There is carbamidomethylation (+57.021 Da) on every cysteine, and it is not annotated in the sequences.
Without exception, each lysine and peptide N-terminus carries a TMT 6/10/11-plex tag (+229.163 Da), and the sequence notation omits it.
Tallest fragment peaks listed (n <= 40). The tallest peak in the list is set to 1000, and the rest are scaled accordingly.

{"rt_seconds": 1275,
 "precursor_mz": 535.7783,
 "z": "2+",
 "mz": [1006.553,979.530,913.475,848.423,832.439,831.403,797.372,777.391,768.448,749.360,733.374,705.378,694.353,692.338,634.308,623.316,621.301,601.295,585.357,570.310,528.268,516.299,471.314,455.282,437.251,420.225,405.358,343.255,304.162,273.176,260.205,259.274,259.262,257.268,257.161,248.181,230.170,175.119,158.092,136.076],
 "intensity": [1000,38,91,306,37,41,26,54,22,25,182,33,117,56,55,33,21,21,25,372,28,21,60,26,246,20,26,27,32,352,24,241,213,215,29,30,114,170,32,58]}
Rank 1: M[+15.9949]AADYVR
Posterior probability: 99%
Modifications: oxidation on M1; Molecular formula: C43[13C]4H76N11[15N]O14S; Share of listed intensity explained: 34%; Bonds covered: 5 of 6; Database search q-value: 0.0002; Organism: Bacillus subtilis; Order not fixed by the main ion series: A3-D4
Fragment matches:
m/z 136.076: imm Y
m/z 158.092: y(1)-NH3
m/z 175.119: y(1)
m/z 230.170: cleaved tag
m/z 257.161: y(2)-NH3
m/z 420.225: y(3)-NH3
m/z 437.251: y(3)
m/z 455.282: b(3)-CH4SO
m/z 570.310: b(4)-CH4SO
m/z 623.316: y(5)
m/z 634.308: b(4)
m/z 694.353: y(6)
m/z 733.374: b(5)-CH4SO
m/z 797.372: b(5)
m/z 832.439: b(6)-CH4SO

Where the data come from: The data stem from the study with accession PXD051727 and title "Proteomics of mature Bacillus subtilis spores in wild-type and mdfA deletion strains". organism=Bacillus subtilis PY79. The sample: strain: PY79; material: mature spores; extract: high pH reversed-phase peptide fraction; fraction: 2. enzyme=trypsin. Instrument | Orbitrap Fusion.